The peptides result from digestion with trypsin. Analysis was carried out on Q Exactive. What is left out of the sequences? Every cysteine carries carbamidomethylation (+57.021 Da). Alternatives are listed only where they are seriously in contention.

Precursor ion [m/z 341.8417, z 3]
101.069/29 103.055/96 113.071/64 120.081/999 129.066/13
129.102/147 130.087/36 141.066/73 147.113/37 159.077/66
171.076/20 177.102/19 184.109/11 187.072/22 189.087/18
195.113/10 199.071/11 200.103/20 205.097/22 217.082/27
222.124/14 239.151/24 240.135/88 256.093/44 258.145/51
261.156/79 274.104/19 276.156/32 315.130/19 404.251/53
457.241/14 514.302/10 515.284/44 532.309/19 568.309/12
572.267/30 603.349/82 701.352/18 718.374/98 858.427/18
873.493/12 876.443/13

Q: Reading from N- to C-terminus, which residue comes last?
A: Lysine, written K.

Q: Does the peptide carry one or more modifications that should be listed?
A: No modification to report.

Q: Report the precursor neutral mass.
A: Using (m/z − 1.00728) × 3, the mass is 1022.503 Da.

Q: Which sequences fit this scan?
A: FGTDAQKEK (99%)

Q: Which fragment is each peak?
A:
* 120.081 = Imm-F
* 129.102 = y(1)-H2O
* 130.087 = y(1)-NH3
* 141.066 = internal GT-H2O
* 147.113 = y(1)
* 159.077 = internal GT
* 177.102 = a(2)
* 187.072 = internal DA
* 189.087 = internal TD-CO
* 199.071 = internal TD-H2O
* 200.103 = internal AQ
* 205.097 = b(2)
* 217.082 = internal TD
* 256.093 = internal GTD-H2O
* 258.145 = y(2)-H2O
* 274.104 = internal GTD
* 276.156 = y(2)
* 315.130 = internal DAQ
* 404.251 = y(3)
* 457.241 = internal AQKE
* 514.302 = y(4)-H2O
* 515.284 = y(4)-NH3
* 532.309 = y(4)
* 603.349 = y(5)
* 701.352 = y(6)-NH3
* 718.374 = y(6)
* 858.427 = y(8)-H2O
* 876.443 = y(8)

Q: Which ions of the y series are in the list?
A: y1, y2, y3, y4, y5, y6 and y8.

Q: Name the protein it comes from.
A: Cyclohex-1-ene-1-carbonyl-CoA dehydrogenase (bcd, A0A0B7GY05, Treponema phagedenis), residues 101 to 109.